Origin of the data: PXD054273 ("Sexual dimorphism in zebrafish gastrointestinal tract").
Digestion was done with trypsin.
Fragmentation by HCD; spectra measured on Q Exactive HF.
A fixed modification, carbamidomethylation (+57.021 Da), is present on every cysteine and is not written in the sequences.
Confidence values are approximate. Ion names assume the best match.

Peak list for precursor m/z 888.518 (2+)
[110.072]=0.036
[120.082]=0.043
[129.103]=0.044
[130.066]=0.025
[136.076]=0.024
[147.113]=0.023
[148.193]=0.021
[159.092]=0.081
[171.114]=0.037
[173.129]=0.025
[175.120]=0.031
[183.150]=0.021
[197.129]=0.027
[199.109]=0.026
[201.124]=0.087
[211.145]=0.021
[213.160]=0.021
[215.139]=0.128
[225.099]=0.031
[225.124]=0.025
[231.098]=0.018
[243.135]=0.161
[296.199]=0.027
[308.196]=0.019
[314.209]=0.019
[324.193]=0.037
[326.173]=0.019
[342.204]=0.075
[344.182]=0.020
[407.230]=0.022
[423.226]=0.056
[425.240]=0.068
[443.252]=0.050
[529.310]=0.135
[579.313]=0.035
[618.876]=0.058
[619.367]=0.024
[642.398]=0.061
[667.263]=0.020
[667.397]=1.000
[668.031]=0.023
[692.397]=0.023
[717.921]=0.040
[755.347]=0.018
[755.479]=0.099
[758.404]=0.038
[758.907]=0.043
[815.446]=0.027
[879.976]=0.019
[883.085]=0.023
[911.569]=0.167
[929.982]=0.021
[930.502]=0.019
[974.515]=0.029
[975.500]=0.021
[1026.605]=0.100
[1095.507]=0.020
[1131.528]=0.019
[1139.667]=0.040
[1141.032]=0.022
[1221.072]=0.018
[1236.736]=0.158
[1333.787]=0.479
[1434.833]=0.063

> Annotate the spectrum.
175.120 → y1 +R
529.310 → y5
642.398 → y6 +L
755.479 → y7 +I
911.569 → y9 +GV
1026.605 → y10 +D
1236.736 → y12 +PL
618.876 → y12^2
1333.787 → y13 +P
667.397 → y13^2
1434.833 → y14 +T
717.921 → y14^2
243.135 → b2 +EL
342.204 → b3 +V
443.252 → b4 +T
225.124 → b2-18
324.193 → b3-18
425.240 → b4-18
215.139 → a2
314.209 → a3
171.114 → internal TP-28
173.129 → internal VT-28
183.150 → internal PL-28
199.109 → internal TP
201.124 → internal VT
211.145 → internal PL
213.160 → internal LV
308.196 → internal PPL
326.173 → internal PLD
423.226 → internal PPLD
579.313 → internal PPLDGV

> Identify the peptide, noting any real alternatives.
ELVTPPLDGVILPGVTR
Confidence in the match: firm

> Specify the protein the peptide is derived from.
Branched-chain-amino-acid aminotransferase, mitochondrial isoform X1 (bcat2, A0AC58ILX1), residues 376 to 392.

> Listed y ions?
y1, y5, y6, y7, y9, y10, y12, y13 and y14.